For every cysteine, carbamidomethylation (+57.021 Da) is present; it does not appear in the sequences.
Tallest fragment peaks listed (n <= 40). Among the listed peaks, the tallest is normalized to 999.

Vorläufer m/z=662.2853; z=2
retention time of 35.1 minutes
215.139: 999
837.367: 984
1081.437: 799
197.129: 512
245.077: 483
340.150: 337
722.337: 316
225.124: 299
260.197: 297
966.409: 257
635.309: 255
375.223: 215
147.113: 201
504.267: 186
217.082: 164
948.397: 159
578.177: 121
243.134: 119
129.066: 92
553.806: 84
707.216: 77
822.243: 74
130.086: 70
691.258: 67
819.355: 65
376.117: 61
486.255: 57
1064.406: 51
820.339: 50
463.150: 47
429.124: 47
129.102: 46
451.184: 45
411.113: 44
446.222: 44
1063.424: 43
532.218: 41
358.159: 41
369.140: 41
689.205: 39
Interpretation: EIDEN(deam)SMEDIK 99%
Elemental formula: C53H86N12O25S | Mass error: +1.0 ppm | Intensity explained: 84% | Taxon: Homo sapiens | Order not shown by the fragments: E1-I2
Assignments:
129.102 → y1-H2O
130.086 → y1-NH3
147.113 → y1
215.139 → a2
217.082 → int. DE-CO
225.124 → b2-H2O
243.134 → b2
245.077 → int. DE
260.197 → y2
340.150 → b3-H2O
358.159 → b3
375.223 → y3
376.117 → int. MED
463.150 → int. EN(deam)SM
486.255 → y4-H2O
504.267 → y4
532.218 → y9-H2O++
635.309 → y5
722.337 → y6
819.355 → y7-H2O
820.339 → y7-NH3
837.367 → y7
948.397 → y8-H2O
966.409 → y8
1063.424 → y9-H2O
1064.406 → y9-NH3
1081.437 → y9

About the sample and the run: The sample material stems from Homo sapiens. The data were collected using HCD fragmentation.